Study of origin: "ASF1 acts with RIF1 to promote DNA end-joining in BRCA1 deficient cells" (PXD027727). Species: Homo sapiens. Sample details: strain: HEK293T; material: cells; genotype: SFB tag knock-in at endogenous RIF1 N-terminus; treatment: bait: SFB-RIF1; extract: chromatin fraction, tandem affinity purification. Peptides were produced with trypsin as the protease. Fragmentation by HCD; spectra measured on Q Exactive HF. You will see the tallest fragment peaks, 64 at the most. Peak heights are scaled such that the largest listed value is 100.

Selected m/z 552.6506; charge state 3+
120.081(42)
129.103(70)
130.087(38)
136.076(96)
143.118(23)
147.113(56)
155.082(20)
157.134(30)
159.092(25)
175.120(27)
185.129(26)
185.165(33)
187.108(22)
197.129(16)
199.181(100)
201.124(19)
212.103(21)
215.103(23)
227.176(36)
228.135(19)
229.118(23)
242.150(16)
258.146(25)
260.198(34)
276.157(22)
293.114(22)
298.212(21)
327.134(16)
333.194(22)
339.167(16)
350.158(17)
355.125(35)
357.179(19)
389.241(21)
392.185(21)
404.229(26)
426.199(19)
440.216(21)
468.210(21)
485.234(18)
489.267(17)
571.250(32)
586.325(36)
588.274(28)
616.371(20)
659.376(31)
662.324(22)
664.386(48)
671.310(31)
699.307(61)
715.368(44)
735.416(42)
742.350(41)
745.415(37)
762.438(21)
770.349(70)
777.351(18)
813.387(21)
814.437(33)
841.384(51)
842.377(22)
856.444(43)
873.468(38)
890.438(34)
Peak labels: 147.113 y1 +K, 276.157 y2 +E, 389.241 y3 +I, 616.371 y5 +NL, 745.415 y6 +E, 873.468 y7 +Q, 227.176 b2 +LI, 298.212 b3 +A, 129.103 y1-18, 130.087 y1-17, 258.146 y2-18, 856.444 y7-17, 199.181 a2, 339.167 int. ENL-18, 357.179 int. ENL, 485.234 int. LQEN
ID: LIAE(+14.02)QTLQENLIEK (confidence 85%)
Mods: methylation on E4
Molecular formula: C73H126N18O25
Precursor mass error: +9.5 ppm
Cleavages seen: 8 of 13
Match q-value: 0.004
Protein match: Telomere-associated protein RIF1 (RIF1, Q5UIP0)
Position in protein: 1468-1481
Measured neutral mass: 1654.930 Da